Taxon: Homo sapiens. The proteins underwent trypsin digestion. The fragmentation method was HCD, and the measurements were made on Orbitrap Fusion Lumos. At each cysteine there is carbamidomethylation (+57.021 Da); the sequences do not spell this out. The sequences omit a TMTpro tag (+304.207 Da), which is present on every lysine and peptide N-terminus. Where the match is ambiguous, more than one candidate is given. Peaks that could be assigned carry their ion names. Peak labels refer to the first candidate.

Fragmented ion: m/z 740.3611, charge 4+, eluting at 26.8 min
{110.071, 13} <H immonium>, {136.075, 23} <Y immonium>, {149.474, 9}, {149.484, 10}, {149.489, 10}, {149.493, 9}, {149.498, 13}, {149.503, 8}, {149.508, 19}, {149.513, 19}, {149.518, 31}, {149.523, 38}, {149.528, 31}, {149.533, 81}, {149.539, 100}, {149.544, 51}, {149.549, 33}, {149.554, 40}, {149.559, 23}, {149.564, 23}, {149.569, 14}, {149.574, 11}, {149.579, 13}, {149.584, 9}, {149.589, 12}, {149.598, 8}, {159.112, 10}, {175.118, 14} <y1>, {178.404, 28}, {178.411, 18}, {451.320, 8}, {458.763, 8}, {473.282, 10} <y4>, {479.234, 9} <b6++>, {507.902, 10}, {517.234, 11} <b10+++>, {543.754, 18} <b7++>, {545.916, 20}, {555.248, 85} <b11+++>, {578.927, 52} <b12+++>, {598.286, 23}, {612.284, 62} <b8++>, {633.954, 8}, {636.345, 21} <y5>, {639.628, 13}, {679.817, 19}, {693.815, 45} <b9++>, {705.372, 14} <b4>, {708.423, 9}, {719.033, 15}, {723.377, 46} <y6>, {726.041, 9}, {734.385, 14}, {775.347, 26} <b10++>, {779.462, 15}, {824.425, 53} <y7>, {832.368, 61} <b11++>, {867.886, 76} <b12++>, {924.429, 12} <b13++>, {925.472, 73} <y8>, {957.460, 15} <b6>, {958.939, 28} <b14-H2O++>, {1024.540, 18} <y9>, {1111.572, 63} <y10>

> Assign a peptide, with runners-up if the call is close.
AEAEHDEHYYNAISVTTSYNLAR
P(correct): 0.99
Lower-ranked matches: -

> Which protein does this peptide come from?
RNA polymerase-associated protein CTR9 homolog (CTR9, Q6PD62), residues 483 to 505.

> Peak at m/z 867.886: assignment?
The peak at m/z 867.886 is assigned to b12++, which represents the first 12 residues (AEAEHDEHYYNA), charge 2+.